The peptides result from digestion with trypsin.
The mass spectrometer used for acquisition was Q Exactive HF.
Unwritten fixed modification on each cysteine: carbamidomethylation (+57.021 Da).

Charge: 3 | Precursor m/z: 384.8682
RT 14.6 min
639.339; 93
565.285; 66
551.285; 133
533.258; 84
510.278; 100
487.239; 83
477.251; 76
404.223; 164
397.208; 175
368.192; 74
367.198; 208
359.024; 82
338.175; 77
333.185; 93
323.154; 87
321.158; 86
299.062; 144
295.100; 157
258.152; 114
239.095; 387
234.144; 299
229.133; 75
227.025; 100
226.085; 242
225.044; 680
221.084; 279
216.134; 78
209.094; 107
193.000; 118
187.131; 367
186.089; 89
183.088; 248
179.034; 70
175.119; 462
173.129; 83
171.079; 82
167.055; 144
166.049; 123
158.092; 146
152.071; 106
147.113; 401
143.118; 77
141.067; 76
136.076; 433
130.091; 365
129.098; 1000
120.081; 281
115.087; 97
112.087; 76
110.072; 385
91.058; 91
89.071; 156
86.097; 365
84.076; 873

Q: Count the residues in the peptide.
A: Length: 10 residues.

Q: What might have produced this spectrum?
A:
1. AQADKELYSK: 98%

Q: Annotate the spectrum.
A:
| m/z | ion |
|---|---|
| 86.10 | Imm-L/I |
| 136.08 | Imm-Y |
| 147.11 | y1 |
| 216.13 | y2-H2O |
| 234.14 | y2 |
| 397.21 | y3 |
| 477.25 | y8(2+) |
| 639.34 | y5 |